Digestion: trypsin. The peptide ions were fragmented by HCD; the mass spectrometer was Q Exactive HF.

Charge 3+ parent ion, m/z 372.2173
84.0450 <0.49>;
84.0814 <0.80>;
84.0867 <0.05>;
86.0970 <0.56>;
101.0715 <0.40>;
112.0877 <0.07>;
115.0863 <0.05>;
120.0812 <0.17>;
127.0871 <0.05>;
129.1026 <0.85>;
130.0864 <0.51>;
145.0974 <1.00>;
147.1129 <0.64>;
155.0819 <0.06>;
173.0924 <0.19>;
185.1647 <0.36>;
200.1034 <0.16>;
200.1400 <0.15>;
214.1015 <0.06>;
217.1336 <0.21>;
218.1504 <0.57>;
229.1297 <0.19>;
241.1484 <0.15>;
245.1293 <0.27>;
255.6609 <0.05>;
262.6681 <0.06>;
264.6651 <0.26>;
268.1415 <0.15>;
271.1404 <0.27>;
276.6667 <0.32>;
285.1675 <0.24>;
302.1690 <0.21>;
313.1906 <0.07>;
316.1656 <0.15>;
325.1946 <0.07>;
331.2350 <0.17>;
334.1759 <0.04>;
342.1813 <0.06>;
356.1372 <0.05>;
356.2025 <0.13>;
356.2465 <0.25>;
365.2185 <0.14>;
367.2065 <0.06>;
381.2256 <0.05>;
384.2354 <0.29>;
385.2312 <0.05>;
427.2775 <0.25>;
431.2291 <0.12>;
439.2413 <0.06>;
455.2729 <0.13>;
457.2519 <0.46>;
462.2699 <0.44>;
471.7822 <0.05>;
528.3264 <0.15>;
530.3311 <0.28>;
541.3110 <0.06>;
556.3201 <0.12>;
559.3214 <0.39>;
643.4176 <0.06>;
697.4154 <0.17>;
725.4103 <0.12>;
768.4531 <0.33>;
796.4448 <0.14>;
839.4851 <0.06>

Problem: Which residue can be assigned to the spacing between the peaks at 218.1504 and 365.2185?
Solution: A residue mass of 147.0684, that of phenylalanine (F), matches the observed gap of 147.0681.

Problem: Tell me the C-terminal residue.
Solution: K, lysine.

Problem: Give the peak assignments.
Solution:
y1 +K 147.1129
y2 +A 218.1504
y3 +F 365.2185
y4 +P 462.2699
y5 +P 559.3214
y8++ +QRV 471.7822
b2 +TA 173.0924
b4 +QR 457.2519
b4++ 229.1297
b5 +V 556.3201
y1-H2O 129.1026
y1-NH3 130.0864
y2-H2O 200.1400
b2-H2O 155.0819
b4-H2O 439.2413
b7-NH3++ 367.2065
a2 145.0974
a5 528.3264
internal PFA 316.1656
internal PPF 342.1813
internal AQR 356.2025
internal QRV 384.2354
internal AQRV 455.2729
Imm-Q-NH3 84.0450
Imm-K-NH3 84.0814
Imm-Q 101.0715
Imm-R-NH3 112.0877
Imm-F 120.0812

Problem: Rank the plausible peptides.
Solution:
  TAQRVPPFAK	high